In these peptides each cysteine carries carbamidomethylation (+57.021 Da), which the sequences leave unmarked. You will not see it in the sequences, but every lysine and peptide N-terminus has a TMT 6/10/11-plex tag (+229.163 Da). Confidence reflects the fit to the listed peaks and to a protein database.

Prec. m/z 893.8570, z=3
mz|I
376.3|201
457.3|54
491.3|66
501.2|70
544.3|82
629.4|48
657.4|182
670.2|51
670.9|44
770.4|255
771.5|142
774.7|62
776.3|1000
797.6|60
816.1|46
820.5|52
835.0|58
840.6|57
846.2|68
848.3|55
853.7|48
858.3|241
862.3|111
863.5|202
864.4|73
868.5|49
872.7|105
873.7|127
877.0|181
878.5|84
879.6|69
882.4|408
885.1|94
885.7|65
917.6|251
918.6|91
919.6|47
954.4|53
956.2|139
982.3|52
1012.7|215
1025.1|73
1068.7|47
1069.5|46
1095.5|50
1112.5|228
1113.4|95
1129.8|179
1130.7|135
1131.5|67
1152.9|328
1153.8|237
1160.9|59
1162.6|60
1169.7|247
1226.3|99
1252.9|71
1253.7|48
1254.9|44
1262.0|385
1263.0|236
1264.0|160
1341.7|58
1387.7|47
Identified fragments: 376.3: y(1) +K, 491.3: y(2) +D, 774.7: y(5) +GLI, 1129.8: y(8) +QVQ, 1341.7: y(10) +PD, 882.4: y(14)++, 1068.7: y(17)++ +LLF, 1112.5: y(18)++ +S, 457.3: b(2) +LN, 544.3: b(3) +S, 657.4: b(4) +L, 770.4: b(5) +L, 917.6: b(6) +F, 670.2: b(10)++, 776.3: b(12)++ +PD, 982.3: b(16)++, 1152.9: b(19)++ +LID, 629.4: a(4), 771.5: b(5) isotope, 918.6: b(6) isotope, 1130.7: y(8) isotope
Suggested sequence: LNSLLFPPARPDQVQGLIDK
Posterior probability: 0.99
Formula: C117[13C]8H205N29[15N]2O33
Calculated monoisotopic mass: 2678.5525 Da
Explained intensity: 47%
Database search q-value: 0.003
Protein: 1-phosphatidylinositol 4,5-bisphosphate phosphodiesterase beta-2 (PLCB2, Q00722)
Residues: 254-273
Species: Homo sapiens
Precursor neutral mass: 2678.549 Da

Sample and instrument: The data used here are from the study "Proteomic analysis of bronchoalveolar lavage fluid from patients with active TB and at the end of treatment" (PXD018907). The sample was prepared from Homo sapiens. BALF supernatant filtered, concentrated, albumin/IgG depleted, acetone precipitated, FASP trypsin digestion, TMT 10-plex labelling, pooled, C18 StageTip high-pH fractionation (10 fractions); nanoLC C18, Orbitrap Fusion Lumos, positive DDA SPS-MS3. Digestion protease: trypsin. Acquisition details: instrument Orbitrap Fusion Lumos, fragmentation CID. Fragment tolerance: 0.5 m/z.